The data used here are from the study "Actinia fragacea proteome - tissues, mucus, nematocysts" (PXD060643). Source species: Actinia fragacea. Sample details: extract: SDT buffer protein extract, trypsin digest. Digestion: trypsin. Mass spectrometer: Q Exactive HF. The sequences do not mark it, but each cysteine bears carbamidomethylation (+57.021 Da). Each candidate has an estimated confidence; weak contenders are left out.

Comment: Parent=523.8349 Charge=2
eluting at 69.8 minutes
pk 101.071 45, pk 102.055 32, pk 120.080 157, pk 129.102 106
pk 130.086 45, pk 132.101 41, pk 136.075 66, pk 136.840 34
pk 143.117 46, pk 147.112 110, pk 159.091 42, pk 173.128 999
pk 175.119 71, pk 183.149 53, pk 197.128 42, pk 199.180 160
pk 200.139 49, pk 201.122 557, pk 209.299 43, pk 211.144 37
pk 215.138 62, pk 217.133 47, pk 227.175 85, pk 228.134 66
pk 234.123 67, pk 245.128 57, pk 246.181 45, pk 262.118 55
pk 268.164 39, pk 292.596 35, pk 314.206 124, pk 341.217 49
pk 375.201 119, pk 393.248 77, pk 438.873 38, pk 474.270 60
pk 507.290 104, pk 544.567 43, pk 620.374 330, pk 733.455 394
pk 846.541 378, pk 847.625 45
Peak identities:
147.112 → y1
246.181 → y2
393.248 → y3
507.290 → y4
620.374 → y5
733.455 → y6
846.541 → y7
201.122 → b2
314.206 → b3
129.102 → y1-H2O
130.086 → y1-NH3
173.128 → a2
199.180 → internal LL-CO
200.139 → internal LN-CO
227.175 → internal LL
228.134 → internal LN
234.123 → internal NF-CO
262.118 → internal NF
341.217 → internal LLN
375.201 → internal LNF
474.270 → internal LNFV
120.080 → immonium F
Assignment: SLLLLNFVK (moderate) / SILLLNFVK (very low)